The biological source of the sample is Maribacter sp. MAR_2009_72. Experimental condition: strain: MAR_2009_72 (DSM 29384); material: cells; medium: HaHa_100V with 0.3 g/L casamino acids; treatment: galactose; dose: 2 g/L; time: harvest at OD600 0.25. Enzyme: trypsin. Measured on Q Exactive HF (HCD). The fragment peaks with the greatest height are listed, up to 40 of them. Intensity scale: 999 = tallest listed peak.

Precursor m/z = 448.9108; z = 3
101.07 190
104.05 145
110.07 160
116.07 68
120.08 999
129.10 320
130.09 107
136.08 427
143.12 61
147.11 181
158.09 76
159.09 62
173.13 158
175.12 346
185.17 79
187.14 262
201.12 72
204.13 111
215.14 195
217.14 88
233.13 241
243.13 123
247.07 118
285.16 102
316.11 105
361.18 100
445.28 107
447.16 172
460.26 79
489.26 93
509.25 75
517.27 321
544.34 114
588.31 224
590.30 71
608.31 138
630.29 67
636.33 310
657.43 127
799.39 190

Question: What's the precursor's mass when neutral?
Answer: Take the m/z, subtract 1.00728, multiply what remains by 3, and you get 1343.711 Da.

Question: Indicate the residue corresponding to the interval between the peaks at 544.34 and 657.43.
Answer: The difference is 113.09, which corresponds to leucine or isoleucine (L/I), residue mass 113.08.

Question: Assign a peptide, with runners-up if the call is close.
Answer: MDEAIQIVNAIK [very high, 99%]

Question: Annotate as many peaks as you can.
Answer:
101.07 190 Imm-Q
104.05 145 Imm-M
110.07 160 none
116.07 68 none
120.08 999 none
129.10 320 y1-H2O
130.09 107 y1-NH3
136.08 427 none
143.12 61 none
147.11 181 y1
158.09 76 none
159.09 62 none
173.13 158 none
175.12 346 none
185.17 79 none
187.14 262 none
201.12 72 none
204.13 111 none
215.14 195 none
217.14 88 none
233.13 241 none
243.13 123 none
247.07 118 b2
285.16 102 none
316.11 105 none
361.18 100 none
445.28 107 y4
447.16 172 b4
460.26 79 none
489.26 93 none
509.25 75 none
517.27 321 none
544.34 114 y5
588.31 224 none
590.30 71 none
608.31 138 none
630.29 67 none
636.33 310 none
657.43 127 y6
799.39 190 none